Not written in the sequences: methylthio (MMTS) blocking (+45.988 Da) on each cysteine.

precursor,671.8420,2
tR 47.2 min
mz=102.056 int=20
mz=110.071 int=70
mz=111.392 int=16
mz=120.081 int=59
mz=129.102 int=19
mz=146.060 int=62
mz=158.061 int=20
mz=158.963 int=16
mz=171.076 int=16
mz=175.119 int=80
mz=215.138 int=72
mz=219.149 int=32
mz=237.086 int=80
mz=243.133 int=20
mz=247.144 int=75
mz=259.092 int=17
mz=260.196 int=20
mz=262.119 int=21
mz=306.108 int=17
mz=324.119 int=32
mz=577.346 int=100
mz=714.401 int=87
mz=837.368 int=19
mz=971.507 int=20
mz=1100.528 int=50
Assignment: LEEEQHALFAR
Match probability: 99%
Modifications: none; Chemical formula: C59H91N17O19; Protein match: Isoform 4 of Inhibitor of nuclear factor kappa-B kinase-interacting protein (IKBIP, Q70UQ0-4); Taxon: Homo sapiens; Residues whose order the peaks leave open: L1-E2, E4-Q5, L8-A10
Fragment annotation:
102.056	immonium E
110.071	immonium H
120.081	immonium F
175.119	y1
215.138	a2
243.133	b2
259.092	internal EE
577.346	y5
714.401	y6
837.368	b7
971.507	y8
1100.528	y9

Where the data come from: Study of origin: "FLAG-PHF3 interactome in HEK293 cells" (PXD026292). Material from Homo sapiens was analysed. Conditions of this sample: strain: HEK293T; material: cells (anti-FLAG immunoprecipitate); time: 48 h after transfection; extract: glycine eluate, trypsin digest. Digestion was done with trypsin. How were the spectra acquired? On Q Exactive, using HCD.